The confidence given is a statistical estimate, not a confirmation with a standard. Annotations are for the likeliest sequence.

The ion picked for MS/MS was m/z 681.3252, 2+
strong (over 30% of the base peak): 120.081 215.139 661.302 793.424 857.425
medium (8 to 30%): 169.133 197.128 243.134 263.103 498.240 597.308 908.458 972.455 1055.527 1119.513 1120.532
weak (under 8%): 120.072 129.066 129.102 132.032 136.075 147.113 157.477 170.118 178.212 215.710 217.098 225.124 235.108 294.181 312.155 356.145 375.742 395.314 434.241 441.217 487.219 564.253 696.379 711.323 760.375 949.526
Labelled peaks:
- y1, 147.113
- y2, 294.181
- y3, 441.217
- y4, 498.240
- y5, 661.302
- y6, 760.375
- y7, 857.425
- y8, 972.455
- y9, 1119.513
- b2, 243.134
- y1-18, 129.102
- y4-64, 434.241
- y5-64, 597.308
- y7-64, 793.424
- y8-64, 908.458
- y9-64, 1055.527
- b2-18, 225.124
- b4-18, 487.219
- a2, 215.139
- int(PV-28), 169.133
- int(PV), 197.128
- int(FD-28), 235.108
- int(FD), 263.103
- int(DPV), 312.155
- int(PVYGM(+15.99)), 564.253
- int(PVYGM(+15.99)F), 711.323
- immonium F, 120.081
- immonium Y, 136.075
Match: EIFDPVYGM(+15.99)FK 99%
PTMs: oxidation on M9
Chemical formula: C65H92N12O18S
Theoretical neutral mass: 1360.6373 Da
Matched intensity: 93%
Measured neutral mass: 1360.636 Da
Residues the ladder does not order: E1-I2

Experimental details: Species in the dataset: Spodoptera frugiperda and Trichoplusia ni. The sample: strain: High Five; material: cells; extract: tryptic peptides, high pH reversed-phase prefractionated; method: MaxQuant Andromeda peak list, HCD FTMS. Protease used: trypsin. Where isotope peaks gave a fragment's charge, it was converted to its singly charged m/z.